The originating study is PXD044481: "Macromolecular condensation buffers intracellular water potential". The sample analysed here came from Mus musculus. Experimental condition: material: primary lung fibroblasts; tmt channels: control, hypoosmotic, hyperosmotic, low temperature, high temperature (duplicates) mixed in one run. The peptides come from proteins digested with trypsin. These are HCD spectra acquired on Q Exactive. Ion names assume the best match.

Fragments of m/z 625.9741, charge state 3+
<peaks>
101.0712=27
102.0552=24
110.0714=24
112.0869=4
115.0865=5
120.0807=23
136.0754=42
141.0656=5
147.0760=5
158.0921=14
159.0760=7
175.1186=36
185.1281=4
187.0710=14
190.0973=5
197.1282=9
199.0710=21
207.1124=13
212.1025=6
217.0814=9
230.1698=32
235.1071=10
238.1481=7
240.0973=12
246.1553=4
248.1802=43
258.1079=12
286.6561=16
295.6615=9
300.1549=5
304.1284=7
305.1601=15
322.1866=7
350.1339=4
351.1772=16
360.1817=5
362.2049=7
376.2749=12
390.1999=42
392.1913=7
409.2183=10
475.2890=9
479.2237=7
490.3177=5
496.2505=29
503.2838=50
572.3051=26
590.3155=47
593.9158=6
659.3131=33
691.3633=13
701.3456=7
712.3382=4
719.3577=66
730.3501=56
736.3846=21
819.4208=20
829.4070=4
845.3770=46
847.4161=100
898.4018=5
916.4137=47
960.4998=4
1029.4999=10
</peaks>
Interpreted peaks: 175.1186 is y1; 322.1866 is y2; 409.2183 is y3; 496.2505 is y4; 659.3131 is y5; 730.3501 is y6; 845.3770 is y7; 916.4137 is y8; 1029.4999 is y9; 390.1999 is b1; 503.2838 is b2; 590.3155 is b3; 719.3577 is b4; 847.4161 is b5; 960.4998 is b6; 158.0921 is y1-NH3; 305.1601 is y2-NH3; 392.1913 is y3-NH3; 479.2237 is y4-NH3; 712.3382 is y6-H2O; 898.4018 is y8-H2O; 572.3051 is b3-H2O; 701.3456 is b4-H2O; 829.4070 is b5-H2O; 362.2049 is a1; 475.2890 is a2; 691.3633 is a4; 819.4208 is a5; 159.0760 is int(AD-CO); 185.1281 is int(IA); 187.0710 is int(AD); 199.0710 is int(SE-H2O); 207.1124 is int(AY-CO); 217.0814 is int(SE); 235.1071 is int(AY); 240.0973 is int(EQ-H2O); 258.1079 is int(EQ); 300.1549 is int(IAD); 350.1339 is int(DAY); 101.0712 is immonium Q; 102.0552 is immonium E; 112.0869 is immonium R-NH3; 120.0807 is immonium F; 136.0754 is immonium Y; 230.1698 is cleaved tag
Proposed peptide: (+229.16)-C(+57.02)LSEQIADAYSSFR
Assignment confidence: 0.99
Next best: none found
Elemental formula: C78[13C]4H127N20[15N]O27S
Intensity explained: 83%
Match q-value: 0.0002
Protein match: Torsin-1A-interacting protein 1 (Tor1aip1, Q921T2)
Position in protein: 436-449
Organism: Mus musculus
Neutral mass: 1874.900 Da
Order taken from the database: none